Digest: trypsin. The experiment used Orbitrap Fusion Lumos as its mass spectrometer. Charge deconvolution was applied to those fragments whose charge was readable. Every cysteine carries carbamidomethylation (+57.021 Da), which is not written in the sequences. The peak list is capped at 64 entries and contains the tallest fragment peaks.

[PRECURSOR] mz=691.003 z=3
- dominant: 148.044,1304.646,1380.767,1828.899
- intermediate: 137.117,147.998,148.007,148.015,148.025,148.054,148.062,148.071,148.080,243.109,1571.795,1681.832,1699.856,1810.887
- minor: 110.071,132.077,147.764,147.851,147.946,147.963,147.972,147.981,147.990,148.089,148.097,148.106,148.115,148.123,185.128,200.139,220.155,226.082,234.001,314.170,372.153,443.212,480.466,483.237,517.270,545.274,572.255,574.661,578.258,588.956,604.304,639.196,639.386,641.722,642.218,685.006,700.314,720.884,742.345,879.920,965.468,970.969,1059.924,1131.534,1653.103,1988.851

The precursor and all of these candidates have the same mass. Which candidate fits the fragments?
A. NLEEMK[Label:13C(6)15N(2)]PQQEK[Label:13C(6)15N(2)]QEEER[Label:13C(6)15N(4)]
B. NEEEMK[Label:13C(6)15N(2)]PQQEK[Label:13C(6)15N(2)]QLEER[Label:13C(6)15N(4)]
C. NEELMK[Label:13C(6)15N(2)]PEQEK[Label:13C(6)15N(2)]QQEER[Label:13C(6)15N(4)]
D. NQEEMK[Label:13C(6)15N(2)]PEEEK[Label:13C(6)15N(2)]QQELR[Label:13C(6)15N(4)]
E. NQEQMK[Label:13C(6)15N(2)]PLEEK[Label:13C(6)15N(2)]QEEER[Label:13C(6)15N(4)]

Answer: E (NQEQMK[Label:13C(6)15N(2)]PLEEK[Label:13C(6)15N(2)]QEEER[Label:13C(6)15N(4)]). How many b and y ions does each candidate match? 7 for A, 3 for B, 3 for C, 5 for D and 15 for E.

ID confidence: 99%
Peak identities:
| m/z | ion |
|---|---|
| 185.13 | y1 +R[Label:13C(6)15N(4)] |
| 314.17 | y2 +E |
| 443.21 | y3 +E |
| 572.26 | y4 +E |
| 700.31 | y5 +Q |
| 965.47 | y7 +EK[Label:13C(6)15N(2)] |
| 483.24 | y7(2+) |
| 604.30 | y9(2+) +LE |
| 1304.65 | y10 +P |
| 720.88 | y11(2+) +K[Label:13C(6)15N(2)] |
| 1571.80 | y12 +M |
| 1699.86 | y13 +Q |
| 1828.90 | y14 +E |
| 243.11 | b2 +NQ |
| 372.15 | b3 +E |
| 1681.83 | y13-H2O |
| 1810.89 | y14-H2O |
| 226.08 | b2-NH3 |
| 685.01 | precursor-H2O(3+) |